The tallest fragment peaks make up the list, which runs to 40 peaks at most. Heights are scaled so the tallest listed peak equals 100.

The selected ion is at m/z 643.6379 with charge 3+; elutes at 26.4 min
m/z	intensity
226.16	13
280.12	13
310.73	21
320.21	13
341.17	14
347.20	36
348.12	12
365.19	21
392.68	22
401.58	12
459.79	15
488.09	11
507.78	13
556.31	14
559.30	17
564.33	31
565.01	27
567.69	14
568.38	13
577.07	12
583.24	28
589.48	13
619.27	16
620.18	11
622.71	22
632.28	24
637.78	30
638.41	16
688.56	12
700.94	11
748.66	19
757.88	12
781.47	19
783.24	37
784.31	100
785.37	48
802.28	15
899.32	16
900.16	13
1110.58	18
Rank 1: QVHPDKNPNDPQAAHNF, 99%
PTMs: none; Elemental formula: C83H121N27O27; Calculated mass: 1927.8925 Da; Precursor error: -0.3 ppm; Intensity explained: 52%; Measured neutral mass: 1927.892 Da; Termini: one end was not made by the enzyme; Order not fixed by the main ion series: Q1-H3, P4-D5, K6-N7, P8-N9, P11-Q12, A14-H15, N16-F17
Fragment ions:
* 280.12 = y2
* 347.20 = b3-H2O
* 365.19 = b3
* 392.68 = y7^2
* 488.09 = y4
* 559.30 = y5
* 564.33 = b10-H2O^2
* 577.07 = b5
* 637.78 = precursor-H2O^3
* 783.24 = y14^2
* 784.31 = y7
* 785.37 = y7 iso1
* 802.28 = b7-NH3
* 899.32 = y8
* 1110.58 = y10

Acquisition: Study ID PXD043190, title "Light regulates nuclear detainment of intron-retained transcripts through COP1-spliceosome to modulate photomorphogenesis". Origin (species): Arabidopsis thaliana. Experimental condition: genotype: DCS5 overexpression (YFP tag); treatment: immunoprecipitation bait DCS5 (YFP tag). Proteins were digested with trypsin. Instrument used: Orbitrap Fusion. Fragmentation used: HCD. Fragment m/z values are accurate only to about 0.5.